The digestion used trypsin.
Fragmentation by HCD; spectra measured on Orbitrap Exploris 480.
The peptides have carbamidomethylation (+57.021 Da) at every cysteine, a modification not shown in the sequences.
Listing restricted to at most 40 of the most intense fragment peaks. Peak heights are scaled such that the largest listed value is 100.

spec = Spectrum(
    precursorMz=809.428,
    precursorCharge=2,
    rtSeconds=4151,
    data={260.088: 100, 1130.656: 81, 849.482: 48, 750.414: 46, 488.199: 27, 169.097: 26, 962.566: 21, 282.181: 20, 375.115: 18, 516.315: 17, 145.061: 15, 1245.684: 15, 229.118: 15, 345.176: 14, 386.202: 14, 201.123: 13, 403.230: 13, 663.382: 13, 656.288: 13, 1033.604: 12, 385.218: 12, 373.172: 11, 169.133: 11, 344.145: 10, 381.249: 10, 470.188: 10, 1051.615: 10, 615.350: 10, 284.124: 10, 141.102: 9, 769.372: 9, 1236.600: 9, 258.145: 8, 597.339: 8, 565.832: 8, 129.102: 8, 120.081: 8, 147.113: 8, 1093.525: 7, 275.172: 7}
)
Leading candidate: SGDLDPAIVSFIQQK, probability 99%
PTMs: none
Elemental formula: C72H116N18O24
Measured neutral mass: 1616.841 Da
Identified fragments:
y1 +K	147.113
y2 +Q	275.172
y3 +Q	403.230
y4 +I	516.315
y5 +F	663.382
y6 +S	750.414
y7 +V	849.482
y8 +I	962.566
y9 +A	1033.604
y10 +P	1130.656
y10²⁺	565.832
y11 +D	1245.684
b2 +SG	145.061
b3 +D	260.088
b4 +L	373.172
b5 +D	488.199
b7 +PA	656.288
b8 +I	769.372
y1-H2O	129.102
y2-NH3	258.145
y3-H2O	385.218
y3-NH3	386.202
b5-H2O	470.188
a4	345.176
internal-PA-CO	141.102
internal-PA	169.097
internal-DL-CO	201.123
internal-DL	229.118
internal-PAI	282.181
internal-DPA	284.124
internal-DLD	344.145
internal-PAIV	381.249
internal-PAIVSF	615.350
Imm-F	120.081